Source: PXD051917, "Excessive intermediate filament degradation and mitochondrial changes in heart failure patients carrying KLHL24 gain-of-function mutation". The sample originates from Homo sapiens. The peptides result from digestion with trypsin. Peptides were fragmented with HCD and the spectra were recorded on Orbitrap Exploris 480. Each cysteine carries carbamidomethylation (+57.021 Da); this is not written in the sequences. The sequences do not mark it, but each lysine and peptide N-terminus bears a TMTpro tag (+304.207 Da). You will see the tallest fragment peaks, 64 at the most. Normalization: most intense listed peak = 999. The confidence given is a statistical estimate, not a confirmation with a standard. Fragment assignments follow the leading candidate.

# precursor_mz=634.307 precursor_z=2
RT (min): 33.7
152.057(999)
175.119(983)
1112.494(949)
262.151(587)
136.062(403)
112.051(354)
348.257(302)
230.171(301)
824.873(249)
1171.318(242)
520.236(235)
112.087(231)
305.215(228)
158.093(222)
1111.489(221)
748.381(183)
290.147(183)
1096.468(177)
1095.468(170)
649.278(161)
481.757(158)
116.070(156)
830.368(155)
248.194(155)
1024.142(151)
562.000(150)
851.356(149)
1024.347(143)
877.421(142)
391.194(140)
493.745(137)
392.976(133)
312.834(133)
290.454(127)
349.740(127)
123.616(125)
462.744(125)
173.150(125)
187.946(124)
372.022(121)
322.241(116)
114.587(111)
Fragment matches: 175.119 is y1, 262.151 is y2, 391.194 is y3, 520.236 is y4, 649.278 is y5, 748.381 is b4, 877.421 is b5, 158.093 is y1-NH3, 112.087 is immonium R-NH3, 305.215 is whole tag
Top candidate: NAEEEESR
Confidence in the match: confident
Modified residues: only the fixed ones | Chemical formula: C44[13C]7H83N13[15N]2O22 | Theoretical neutral mass: 1266.6013 Da | Intensity explained: 30% | Bonds covered: 5 of 7 | Organism: Homo sapiens | Precursor neutral mass: 1266.599 Da | Residues whose order the peaks leave open: N1-E3